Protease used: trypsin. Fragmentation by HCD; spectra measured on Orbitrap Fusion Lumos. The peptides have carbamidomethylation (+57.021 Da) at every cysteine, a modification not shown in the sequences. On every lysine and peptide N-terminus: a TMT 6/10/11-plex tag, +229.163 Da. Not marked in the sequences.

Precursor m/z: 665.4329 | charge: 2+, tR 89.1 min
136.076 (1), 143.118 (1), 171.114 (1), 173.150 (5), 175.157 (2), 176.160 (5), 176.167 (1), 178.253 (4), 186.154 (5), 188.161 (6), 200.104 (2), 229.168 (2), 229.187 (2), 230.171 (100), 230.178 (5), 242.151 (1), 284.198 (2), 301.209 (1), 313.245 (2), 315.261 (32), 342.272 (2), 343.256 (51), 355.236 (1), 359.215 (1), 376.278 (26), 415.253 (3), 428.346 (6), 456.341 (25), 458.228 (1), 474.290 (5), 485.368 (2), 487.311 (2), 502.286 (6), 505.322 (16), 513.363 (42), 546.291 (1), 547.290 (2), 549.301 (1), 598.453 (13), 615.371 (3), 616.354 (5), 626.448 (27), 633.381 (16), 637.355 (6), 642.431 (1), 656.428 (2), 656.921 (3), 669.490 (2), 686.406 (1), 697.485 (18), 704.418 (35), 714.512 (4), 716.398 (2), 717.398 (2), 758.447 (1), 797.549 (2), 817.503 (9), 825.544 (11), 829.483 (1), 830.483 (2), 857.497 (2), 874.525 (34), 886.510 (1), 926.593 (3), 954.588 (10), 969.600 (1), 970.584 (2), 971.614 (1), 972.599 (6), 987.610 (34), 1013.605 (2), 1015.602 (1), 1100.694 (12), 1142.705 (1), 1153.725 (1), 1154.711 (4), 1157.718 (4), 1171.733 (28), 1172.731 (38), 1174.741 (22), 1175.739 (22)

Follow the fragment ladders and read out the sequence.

The neutral mass of the precursor (m/z 665.4329, 2+) is 1328.851 Da.

The y ladder begins at 19.018 (water plus a proton) and is read from the C-terminus:
y1 376.278: +357.260 = K(+229.16)
y2 505.322: +129.044 = E
y3 633.381: +128.059 = Q
y4 704.418: +71.037 = A
y5 817.503: +113.085 = L/I
y6 874.525: +57.022 = G
y7 987.610: +113.085 = L/I
Delta mass, final y ion to intact peptide (MH+): 342.25 = L/I with the terminal +229.16

Reading the b ions from the N-terminus, with a proton (1.007) as the start:
b1 343.256: +342.249 = L/I with the terminal +229.16
b2 456.341: +113.085 = L/I
b3 513.363: +57.022 = G
b4 626.448: +113.085 = L/I
b5 697.485: +71.037 = A
b6 825.544: +128.059 = Q
b7 954.588: +129.044 = E
Between the last b ion and the whole peptide (MH+ - H2O): 357.26 = K(+229.16)

Record: peptide LLGIAQEK, matched; mass 1328.843 Da, calculated. Note that the steps do not separate L from I.

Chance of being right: 99%
Annotation: 143.118 is int. LG-CO, 171.114 is int. LG, 200.104 is int. AQ, 230.171 is whole tag, 242.151 is int. GIA, 284.198 is int. LGI, 315.261 is a1, 343.256 is b1, 355.236 is int. LGIA, 376.278 is y1, 428.346 is a2, 456.341 is b2, 485.368 is a3, 487.311 is y2-H2O, 505.322 is y2, 513.363 is b3, 598.453 is a4, 615.371 is y3-H2O, 616.354 is y3-NH3, 626.448 is b4, 633.381 is y3, 656.428 is precursor-H2O++, 656.921 is precursor-NH3++, 669.490 is a5, 686.406 is y4-H2O, 697.485 is b5, 704.418 is y4, 797.549 is a6, 817.503 is y5, 825.544 is b6, 857.497 is y6-NH3, 874.525 is y6, 926.593 is a7, 954.588 is b7, 969.600 is y7-H2O, 970.584 is y7-NH3, 987.610 is y7